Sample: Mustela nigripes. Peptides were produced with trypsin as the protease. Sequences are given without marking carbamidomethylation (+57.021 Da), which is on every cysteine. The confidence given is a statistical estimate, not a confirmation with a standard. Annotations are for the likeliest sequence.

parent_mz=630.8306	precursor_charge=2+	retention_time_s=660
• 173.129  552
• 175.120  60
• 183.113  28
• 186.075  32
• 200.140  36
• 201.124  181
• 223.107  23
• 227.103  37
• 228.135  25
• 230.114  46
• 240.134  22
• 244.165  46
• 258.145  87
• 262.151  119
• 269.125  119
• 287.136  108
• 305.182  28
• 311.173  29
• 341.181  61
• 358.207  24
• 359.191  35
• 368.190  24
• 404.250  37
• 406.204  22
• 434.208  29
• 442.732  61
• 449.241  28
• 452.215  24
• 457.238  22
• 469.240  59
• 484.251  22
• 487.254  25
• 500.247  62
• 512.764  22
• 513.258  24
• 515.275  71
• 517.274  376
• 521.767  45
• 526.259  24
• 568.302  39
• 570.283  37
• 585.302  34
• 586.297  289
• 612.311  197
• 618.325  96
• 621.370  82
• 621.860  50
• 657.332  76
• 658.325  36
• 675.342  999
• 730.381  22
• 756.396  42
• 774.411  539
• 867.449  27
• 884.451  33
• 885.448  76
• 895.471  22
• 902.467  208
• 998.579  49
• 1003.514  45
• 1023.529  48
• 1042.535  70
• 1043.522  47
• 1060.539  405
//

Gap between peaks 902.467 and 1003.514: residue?
For a gap of 101.047, the match is threonine (T), with residue mass 101.048.

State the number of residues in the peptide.
13 residues long.

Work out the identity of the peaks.
y1: 175.120
y5: 517.274
y6: 618.325
y7: 675.342
y8: 774.411
y9: 902.467
y10: 1003.514
y11: 1060.539
b2: 201.124
b3: 258.145
b4: 359.191
b5: 487.254
y5-NH3: 500.247
y7-H2O: 657.332
y7-NH3: 658.325
y8-H2O: 756.396
y9-H2O: 884.451
y9-NH3: 885.448
y9-H2O 2+: 442.732
y11-H2O: 1042.535
y11-NH3: 1043.522
y11-H2O 2+: 521.767
b2-H2O: 183.113
b3-H2O: 240.134
b4-H2O: 341.181
b5-H2O: 469.240
b6-H2O: 568.302
a2: 173.129
int. QV-CO: 200.140
int. QV: 228.135
int. TQ: 230.114
int. GTQ-H2O: 269.125
int. GTQ: 287.136

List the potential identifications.
SIGTQVGTPTSGR
Match probability: 0.99

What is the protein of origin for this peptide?
Acrosin-binding protein (M1EBR2, Mustela putorius), residues 421 to 433 (not unique: other genes encoding it, 1).

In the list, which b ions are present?
b2, b3, b4 and b5.